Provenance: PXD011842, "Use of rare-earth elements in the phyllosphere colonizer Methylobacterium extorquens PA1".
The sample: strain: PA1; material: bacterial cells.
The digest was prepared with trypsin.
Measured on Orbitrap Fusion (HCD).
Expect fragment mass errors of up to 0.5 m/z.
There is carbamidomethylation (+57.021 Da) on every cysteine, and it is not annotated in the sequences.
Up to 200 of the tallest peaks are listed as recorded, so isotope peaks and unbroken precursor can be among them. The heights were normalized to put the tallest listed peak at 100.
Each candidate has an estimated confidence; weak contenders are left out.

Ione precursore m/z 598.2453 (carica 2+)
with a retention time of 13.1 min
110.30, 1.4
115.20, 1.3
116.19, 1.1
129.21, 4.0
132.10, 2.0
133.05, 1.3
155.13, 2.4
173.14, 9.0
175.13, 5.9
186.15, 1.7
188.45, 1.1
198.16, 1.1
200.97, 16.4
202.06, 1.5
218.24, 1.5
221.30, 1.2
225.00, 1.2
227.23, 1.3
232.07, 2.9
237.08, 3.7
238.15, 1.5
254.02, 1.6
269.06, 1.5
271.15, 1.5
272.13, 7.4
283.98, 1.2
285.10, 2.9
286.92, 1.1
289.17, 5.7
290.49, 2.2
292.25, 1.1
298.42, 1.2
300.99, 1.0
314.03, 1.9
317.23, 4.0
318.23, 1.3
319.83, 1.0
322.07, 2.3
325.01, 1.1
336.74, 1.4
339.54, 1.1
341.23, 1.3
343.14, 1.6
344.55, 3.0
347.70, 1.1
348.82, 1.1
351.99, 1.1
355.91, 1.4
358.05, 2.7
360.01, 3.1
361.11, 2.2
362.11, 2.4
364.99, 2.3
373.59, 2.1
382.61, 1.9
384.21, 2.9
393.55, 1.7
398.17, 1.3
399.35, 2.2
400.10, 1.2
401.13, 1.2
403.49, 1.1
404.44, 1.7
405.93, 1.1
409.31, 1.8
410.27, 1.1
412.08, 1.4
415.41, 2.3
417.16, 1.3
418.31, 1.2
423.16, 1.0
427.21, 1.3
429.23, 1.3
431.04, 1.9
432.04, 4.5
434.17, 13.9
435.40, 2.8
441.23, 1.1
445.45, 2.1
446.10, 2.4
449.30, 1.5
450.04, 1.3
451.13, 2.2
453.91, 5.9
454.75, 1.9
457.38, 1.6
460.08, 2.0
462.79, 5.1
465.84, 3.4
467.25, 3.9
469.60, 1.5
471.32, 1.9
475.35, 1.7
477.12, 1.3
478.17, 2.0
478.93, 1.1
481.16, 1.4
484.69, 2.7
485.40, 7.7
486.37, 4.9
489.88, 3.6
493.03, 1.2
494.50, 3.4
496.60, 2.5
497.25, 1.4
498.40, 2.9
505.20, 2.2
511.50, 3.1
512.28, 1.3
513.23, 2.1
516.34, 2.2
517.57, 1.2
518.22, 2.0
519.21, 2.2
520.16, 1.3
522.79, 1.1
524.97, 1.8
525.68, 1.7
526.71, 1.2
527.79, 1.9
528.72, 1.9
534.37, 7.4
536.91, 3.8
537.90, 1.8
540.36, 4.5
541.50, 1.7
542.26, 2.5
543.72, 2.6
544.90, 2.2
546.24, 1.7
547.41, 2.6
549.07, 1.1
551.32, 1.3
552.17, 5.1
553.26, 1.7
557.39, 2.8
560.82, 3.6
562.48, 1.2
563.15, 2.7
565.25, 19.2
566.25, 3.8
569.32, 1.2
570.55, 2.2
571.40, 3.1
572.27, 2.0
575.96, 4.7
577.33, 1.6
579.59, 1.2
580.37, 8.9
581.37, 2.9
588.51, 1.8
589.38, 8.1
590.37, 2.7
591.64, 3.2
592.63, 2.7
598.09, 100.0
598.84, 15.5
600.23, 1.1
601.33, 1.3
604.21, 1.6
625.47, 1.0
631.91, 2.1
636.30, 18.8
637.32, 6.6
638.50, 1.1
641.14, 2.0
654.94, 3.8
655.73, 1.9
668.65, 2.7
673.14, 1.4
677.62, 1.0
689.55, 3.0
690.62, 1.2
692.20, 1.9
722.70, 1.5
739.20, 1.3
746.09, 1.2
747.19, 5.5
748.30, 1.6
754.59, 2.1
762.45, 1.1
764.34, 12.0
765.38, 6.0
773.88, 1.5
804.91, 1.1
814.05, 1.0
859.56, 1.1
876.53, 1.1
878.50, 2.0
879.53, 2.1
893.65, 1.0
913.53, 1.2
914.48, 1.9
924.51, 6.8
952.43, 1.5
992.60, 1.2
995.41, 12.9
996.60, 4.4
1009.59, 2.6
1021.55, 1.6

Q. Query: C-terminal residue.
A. Arginine [R].

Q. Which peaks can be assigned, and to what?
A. y5 at 565.25, y6 at 636.30, b2 at 200.97, y4 at 434.17, y9 at 995.41, y7 at 764.34, a2 at 173.14, p-H2O^2 at 589.38, b3 at 272.13, y8 at 924.51, y6+i at 637.32, y7+i at 765.38, y1 at 175.13, y9+i at 996.60, y5+i at 566.25, b5-H2O at 542.26, y4-NH3 at 417.16

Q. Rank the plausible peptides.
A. AEACQAMGSDR (99%)